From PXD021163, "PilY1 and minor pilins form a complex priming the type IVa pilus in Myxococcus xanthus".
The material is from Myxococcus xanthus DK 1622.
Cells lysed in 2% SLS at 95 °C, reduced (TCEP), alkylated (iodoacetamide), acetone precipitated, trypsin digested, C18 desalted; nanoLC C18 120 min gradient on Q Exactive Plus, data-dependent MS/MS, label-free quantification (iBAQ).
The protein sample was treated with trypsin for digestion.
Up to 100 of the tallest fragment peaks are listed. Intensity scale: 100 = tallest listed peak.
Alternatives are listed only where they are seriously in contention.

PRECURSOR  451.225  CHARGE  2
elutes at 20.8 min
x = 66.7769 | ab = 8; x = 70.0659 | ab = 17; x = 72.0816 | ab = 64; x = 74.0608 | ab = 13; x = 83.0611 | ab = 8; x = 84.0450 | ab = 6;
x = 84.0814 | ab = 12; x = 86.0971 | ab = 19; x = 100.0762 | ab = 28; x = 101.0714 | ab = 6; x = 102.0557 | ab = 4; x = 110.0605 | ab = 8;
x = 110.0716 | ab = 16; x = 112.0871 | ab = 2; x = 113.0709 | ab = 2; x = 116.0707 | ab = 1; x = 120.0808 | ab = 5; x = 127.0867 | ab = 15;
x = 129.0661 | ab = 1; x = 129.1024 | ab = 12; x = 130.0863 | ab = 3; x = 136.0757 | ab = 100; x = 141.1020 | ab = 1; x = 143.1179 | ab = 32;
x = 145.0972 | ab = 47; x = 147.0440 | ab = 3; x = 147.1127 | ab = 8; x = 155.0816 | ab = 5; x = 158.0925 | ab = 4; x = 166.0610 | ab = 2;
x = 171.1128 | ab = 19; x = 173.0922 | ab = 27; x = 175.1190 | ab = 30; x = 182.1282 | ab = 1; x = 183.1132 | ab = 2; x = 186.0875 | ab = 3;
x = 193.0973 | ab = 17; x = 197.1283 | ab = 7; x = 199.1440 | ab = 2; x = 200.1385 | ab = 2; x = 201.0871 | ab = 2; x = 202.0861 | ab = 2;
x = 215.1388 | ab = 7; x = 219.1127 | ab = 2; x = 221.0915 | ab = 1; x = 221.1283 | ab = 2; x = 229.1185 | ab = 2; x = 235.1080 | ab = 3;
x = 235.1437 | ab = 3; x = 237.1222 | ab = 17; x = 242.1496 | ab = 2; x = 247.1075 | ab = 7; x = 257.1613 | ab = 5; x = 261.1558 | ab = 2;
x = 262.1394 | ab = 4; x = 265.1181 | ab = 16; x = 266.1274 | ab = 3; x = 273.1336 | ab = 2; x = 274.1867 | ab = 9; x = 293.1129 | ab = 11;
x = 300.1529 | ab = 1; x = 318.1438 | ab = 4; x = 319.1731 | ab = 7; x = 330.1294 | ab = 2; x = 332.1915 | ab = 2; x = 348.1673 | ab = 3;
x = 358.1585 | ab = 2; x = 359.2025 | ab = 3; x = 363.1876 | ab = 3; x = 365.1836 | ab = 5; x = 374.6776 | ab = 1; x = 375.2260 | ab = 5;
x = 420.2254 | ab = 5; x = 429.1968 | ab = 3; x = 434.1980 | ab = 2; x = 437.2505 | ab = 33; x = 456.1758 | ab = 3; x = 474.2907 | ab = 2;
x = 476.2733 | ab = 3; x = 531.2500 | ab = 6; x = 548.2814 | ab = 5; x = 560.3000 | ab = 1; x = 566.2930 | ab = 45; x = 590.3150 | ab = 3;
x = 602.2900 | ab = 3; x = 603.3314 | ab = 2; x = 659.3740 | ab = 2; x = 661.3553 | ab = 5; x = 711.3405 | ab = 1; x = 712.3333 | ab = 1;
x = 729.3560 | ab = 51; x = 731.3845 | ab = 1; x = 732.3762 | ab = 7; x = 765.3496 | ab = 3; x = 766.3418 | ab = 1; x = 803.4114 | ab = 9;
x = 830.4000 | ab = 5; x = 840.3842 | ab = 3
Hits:
1. ATYEYVR [high]
Elemental formula: C41H60N10O13
Share of listed intensity explained: 58%
Bond coverage: 6 of 6
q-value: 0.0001
From protein: Alginate export domain-containing protein (MXAN_3830, Q1D5R1)
Residues: 131-137
Order not shown by the fragments: none
Matched peaks:
175.1190: y1
274.1867: y2
437.2505: y3
566.2930: y4
729.3560: y5
365.1836: y5^2
830.4000: y6
173.0922: b2
158.0925: y1-NH3
257.1613: y2-NH3
420.2254: y3-NH3
548.2814: y4-H2O
711.3405: y5-H2O
712.3333: y5-NH3
155.0816: b2-H2O
318.1438: b3-H2O
145.0972: a2
237.1222: int. TY-CO
247.1075: int. TY-H2O
265.1181: int. TY
293.1129: int. YE
456.1758: int. YEY
72.0816: Imm-V
74.0608: Imm-T
84.0450: Imm-E-H2O
102.0557: Imm-E
112.0871: Imm-R-NH3
136.0757: Imm-Y